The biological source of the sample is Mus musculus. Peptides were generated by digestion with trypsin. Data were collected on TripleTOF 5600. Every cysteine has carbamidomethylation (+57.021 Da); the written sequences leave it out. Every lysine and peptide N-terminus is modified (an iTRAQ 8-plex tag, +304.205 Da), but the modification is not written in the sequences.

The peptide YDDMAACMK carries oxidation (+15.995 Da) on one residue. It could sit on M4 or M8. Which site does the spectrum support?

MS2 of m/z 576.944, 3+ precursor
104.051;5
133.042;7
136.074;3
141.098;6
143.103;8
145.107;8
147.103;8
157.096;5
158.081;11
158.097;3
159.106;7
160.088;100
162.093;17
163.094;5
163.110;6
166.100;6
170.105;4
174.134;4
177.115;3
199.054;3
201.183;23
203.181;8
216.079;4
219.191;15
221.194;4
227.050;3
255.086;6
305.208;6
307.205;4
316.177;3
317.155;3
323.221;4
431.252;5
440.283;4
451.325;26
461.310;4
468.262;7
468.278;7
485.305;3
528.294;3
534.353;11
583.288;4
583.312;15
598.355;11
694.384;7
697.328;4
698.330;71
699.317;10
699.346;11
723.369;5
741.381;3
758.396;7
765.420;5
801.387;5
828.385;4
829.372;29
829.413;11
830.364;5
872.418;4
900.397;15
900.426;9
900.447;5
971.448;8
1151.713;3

The modification lies on M8, hence YDDMAACM(+15.99)K. Supporting ion data: y2+ at 598.355, b4+ at 829.372 and b5+ at 900.397. Fit: M8, not M4.

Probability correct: 99%
Fragment ions: imm. M = 104.05; imm. C(cam) = 133.04; imm. Y = 136.07; a1+ = 440.28; y1+ = 451.33; b1+ = 468.28; y2-CH4SO+ = 534.35; b2+ = 583.31; y2+ = 598.36; y3-CH4SO+ = 694.38; b3+ = 698.33; y3+ = 758.40; y4-CH4SO+ = 765.42; b4+ = 829.37; y4+ = 829.41; a5+ = 872.42; b5+ = 900.40; y5+ = 900.45; b6+ = 971.45